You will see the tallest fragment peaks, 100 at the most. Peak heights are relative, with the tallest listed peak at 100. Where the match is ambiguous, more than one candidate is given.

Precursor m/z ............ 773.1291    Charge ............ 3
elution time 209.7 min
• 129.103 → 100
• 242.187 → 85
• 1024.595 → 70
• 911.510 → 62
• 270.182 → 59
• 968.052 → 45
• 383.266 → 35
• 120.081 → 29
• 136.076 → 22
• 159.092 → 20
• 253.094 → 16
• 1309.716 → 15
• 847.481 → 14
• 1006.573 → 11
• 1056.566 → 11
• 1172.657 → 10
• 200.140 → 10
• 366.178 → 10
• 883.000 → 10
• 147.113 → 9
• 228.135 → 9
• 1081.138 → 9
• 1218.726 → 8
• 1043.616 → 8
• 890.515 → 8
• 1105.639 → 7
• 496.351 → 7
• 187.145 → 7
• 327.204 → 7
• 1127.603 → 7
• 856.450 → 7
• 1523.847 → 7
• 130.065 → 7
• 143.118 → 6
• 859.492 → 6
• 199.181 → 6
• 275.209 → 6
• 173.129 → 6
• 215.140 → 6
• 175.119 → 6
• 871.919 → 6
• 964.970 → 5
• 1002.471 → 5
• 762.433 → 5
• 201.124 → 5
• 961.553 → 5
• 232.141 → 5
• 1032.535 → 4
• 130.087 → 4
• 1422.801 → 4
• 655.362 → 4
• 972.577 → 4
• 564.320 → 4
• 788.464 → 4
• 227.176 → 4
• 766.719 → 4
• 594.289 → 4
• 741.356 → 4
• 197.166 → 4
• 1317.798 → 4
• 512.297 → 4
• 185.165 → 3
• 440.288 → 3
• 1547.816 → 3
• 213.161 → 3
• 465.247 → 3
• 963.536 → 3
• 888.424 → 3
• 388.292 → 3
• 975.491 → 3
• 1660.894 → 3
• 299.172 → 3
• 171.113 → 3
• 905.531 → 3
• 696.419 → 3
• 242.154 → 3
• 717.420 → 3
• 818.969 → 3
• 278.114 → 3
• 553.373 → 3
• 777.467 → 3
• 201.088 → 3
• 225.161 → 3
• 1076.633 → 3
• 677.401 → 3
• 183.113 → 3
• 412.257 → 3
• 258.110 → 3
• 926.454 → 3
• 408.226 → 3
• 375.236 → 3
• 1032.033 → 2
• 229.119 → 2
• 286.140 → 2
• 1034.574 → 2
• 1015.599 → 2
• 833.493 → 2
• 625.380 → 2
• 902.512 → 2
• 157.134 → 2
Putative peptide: (cam)-VLLIGAGITLHEALAAAEELKK
ID confidence: 80%
Identified fragments: a1 = 129.103, a2 = 242.187, y20^2 = 1024.595, y18^2 = 911.510, b2 = 270.182, y19^2 = 968.052, b3 = 383.266, y12 = 1309.716, y16^2 = 847.481, y11 = 1172.657, y17^2 = 883.000, y1 = 147.113, y21^2 = 1081.138, y10 = 1043.616, b4 = 496.351, internal IT-CO = 187.145, internal ALAA = 327.204, y14 = 1523.847, internal IG-CO = 143.118, y8 = 859.492, internal LL-CO = 199.181, y2 = 275.209, internal IT = 215.140, y14^2 = 762.433, y1-NH3 = 130.087, y13 = 1422.801, y12^2 = 655.362, y9 = 972.577, internal LL = 227.176, y3 = 388.292, internal IGAG = 299.172, internal IG = 171.113, y6 = 717.420, y15^2 = 818.969, b5 = 553.373, internal EA = 201.088, y20-H2O^2 = 1015.599, y18-H2O^2 = 902.512

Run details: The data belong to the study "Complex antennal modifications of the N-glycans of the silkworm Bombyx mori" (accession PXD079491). This one is from Bombyx mori. Recorded for this sample: extract: HILIC glycopeptide enrichment, trypsin in-solution digest. The digestion used trypsin. Fragmentation was carried out by HCD, with Q Exactive HF as the instrument.